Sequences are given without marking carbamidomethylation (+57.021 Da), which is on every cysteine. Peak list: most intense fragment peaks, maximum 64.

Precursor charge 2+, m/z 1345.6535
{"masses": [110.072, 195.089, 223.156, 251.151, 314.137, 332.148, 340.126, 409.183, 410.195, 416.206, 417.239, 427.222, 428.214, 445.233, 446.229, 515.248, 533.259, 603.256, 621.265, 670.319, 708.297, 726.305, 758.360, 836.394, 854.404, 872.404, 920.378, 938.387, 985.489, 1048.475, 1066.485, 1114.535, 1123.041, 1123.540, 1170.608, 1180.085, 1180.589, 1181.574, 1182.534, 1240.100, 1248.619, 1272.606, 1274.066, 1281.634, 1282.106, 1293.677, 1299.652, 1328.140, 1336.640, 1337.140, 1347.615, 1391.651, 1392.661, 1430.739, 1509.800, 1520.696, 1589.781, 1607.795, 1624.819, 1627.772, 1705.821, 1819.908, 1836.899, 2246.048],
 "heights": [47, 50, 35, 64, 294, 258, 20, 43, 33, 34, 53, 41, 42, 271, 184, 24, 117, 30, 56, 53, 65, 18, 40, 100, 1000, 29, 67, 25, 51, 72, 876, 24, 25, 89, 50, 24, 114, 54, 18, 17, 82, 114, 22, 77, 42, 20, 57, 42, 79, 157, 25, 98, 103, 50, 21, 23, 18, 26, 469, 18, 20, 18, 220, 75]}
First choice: GHHLPSENLGKEPLDPDPSHSPSDK (prob. 0.99)
Molecular formula: C115H176N34O41
Calculated monoisotopic mass: 2689.2732 Da
Precursor error: +7.1 ppm
Bond coverage: 15 of 24
Measured neutral mass: 2689.292 Da
Order not fixed by the main ion series: G1-H2, P5-E7, G10-K11, P13-L14, P16-D17, P18-S19, P22-D24
Labelled peaks: H immonium 110.072; b2 195.089; int HL-CO 223.156; int HL 251.151; b3-H2O 314.137; b3 332.148; int PSHS 409.183; a4 417.239; b4-H2O 427.222; y4-H2O 428.214; b4 445.233; y4 446.229; y5-H2O 515.248; y5 533.259; int PDPSHS 621.265; y6 670.319; b7 758.360; y8-H2O 836.394; y8 854.404; b8 872.404; b9 985.489; y10-H2O 1048.475; y10 1066.485; b21-NH3++ 1114.535; b21++ 1123.041; y21++ 1123.540; b11 1170.608; y22++ 1180.085; y23-NH3++ 1240.100; y23++ 1248.619; b24++ 1272.606; b12-H2O 1281.634; b12 1299.652; precursor-H2O++ 1336.640; precursor-NH3++ 1337.140; y13 1391.651; y13 M+1 1392.661; b14 1509.800; y14 1520.696; b15-NH3 1607.795; b15 1624.819; y16 1705.821; b17 1836.899

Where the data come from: This one is from Homo sapiens. Protease for the digest: trypsin. The data were collected using HCD fragmentation.